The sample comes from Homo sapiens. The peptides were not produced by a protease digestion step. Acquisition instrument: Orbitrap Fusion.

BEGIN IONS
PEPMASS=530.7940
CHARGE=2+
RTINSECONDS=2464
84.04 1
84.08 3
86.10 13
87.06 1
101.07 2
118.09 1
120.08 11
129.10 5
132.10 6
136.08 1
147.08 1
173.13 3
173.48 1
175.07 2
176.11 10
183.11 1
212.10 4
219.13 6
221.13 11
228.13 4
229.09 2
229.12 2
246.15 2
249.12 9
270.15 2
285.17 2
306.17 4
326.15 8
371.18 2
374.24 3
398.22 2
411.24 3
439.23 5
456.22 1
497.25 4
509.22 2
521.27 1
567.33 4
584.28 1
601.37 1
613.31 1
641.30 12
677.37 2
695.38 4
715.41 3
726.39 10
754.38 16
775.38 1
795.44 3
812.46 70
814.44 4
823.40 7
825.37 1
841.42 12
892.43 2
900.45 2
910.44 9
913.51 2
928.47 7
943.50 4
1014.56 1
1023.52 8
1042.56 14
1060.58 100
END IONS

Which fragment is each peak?
1060.58 -> prec; 812.46 -> y7; 86.10 -> imm(L/I); 221.13 -> a2; 120.08 -> imm(F); 249.12 -> b2; 326.15 -> int PNN; 439.23 -> int PNNI; 695.38 -> int PNNIKQ; 567.33 -> int PNNIK; 943.50 -> b8; 228.13 -> y2-H2O; 374.24 -> y3; 84.08 -> imm(K-NH3); 795.44 -> y7-NH3; 715.41 -> y6; 246.15 -> y2; 229.12 -> y2-NH3; 398.22 -> y7-NH3++; 913.51 -> y8; 101.07 -> imm(Q); 84.04 -> imm(Q-NH3); 601.37 -> y5; 118.09 -> y1; 87.06 -> imm(N)

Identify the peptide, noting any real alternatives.
FTPNNIKQV
Probability: 99%
Apparently also in the isolation window: RQPDSGISSI, charge 2, m/z 530.28; its peaks: 132.10 -> y1; 219.13 -> y2; 285.17 -> b2; 306.17 -> y3; 497.25 -> b4; 584.28 -> b5; 641.30 -> b6; 754.38 -> b7; 775.38 -> y8; 841.42 -> b8